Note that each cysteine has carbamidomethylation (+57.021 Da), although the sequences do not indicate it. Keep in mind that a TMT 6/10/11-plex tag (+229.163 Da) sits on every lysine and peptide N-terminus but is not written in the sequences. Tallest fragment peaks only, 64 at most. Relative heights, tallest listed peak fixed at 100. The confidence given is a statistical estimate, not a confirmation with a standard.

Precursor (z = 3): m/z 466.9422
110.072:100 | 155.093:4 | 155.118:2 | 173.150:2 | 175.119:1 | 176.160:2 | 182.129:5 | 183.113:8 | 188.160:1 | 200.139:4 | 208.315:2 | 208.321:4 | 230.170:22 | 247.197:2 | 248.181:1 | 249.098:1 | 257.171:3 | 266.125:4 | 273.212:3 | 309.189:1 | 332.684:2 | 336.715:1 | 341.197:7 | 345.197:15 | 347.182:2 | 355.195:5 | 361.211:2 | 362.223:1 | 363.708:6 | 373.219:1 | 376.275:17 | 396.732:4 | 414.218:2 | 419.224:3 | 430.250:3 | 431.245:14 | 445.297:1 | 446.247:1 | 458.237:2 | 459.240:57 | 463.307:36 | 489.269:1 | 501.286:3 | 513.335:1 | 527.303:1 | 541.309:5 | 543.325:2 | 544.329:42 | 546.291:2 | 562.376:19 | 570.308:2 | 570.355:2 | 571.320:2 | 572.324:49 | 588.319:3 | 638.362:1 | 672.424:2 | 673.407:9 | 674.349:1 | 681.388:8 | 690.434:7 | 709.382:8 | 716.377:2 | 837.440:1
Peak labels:
376.275	y1+ +K
463.307	y2+ +S
562.376	y3+ +V
690.434	y4+ +Q
345.197	b1+ +D
459.240	b2+ +N
572.324	b3+ +L
709.382	b4+ +H
355.195	b4++
837.440	b5+ +Q
419.224	b5++
445.297	y2-H2O+
672.424	y4-H2O+
673.407	y4-NH3+
336.715	y4-H2O++
431.245	a2+
544.329	a3+
681.388	a4+
266.125	internal HQ
110.072	imm H
230.170	intact tag
Top candidate: DNLHQVSK
Reliability: high, 99%
Modifications: only the fixed ones; Molecular formula: C55[13C]8H105N15[15N]2O18; Explained intensity: 79%; Cleavages seen: 7 of 7; Species: Homo sapiens; Neutral mass: 1397.805 Da; Order taken from the database: none

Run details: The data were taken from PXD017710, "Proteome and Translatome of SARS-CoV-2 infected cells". The sample was obtained from Homo sapiens. Sample conditions: run type: fraction series; material: cells; fraction: 4. Proteolysis: trypsin. Instrument: Q Exactive HF (fragmentation by HCD).